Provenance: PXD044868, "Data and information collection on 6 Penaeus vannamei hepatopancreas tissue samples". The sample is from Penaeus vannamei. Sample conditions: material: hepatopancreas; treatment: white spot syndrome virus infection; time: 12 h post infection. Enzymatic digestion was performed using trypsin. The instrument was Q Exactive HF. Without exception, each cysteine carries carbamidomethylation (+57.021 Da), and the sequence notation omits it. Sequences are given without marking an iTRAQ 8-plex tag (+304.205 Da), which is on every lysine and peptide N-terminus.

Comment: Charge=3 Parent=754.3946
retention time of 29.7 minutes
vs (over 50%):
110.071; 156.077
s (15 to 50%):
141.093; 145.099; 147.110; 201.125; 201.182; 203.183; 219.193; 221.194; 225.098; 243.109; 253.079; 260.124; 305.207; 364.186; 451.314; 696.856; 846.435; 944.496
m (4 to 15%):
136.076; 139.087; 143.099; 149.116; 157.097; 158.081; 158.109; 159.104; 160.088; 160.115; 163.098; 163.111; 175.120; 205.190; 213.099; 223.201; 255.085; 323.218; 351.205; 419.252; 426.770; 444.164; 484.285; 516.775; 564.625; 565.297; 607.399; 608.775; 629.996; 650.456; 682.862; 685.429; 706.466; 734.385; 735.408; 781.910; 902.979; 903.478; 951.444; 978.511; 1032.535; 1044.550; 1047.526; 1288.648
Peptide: KDDQCHLGELTISH
Probability correct: 99%
Molecular formula: C82[13C]14H157N27[15N]2O31S; Precursor mass error: -4.9 ppm; Explained intensity: 33%; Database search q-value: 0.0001; Measured neutral mass: 2260.162 Da; Order not fixed by the main ion series: K1-D2, Q4-H6, L7-G8, T11-I12
Identified fragments:
110.071 immonium H
156.077 y1
225.098 y2-H2O
243.109 y2
426.770 b2(2+)
484.285 b3(2+)
696.856 b6(2+)
781.910 b8(2+)
846.435 b9(2+)
902.979 b10(2+)
903.478 b10(2+) isotope
944.496 b11-H2O(2+)
1044.550 b13-H2O(2+)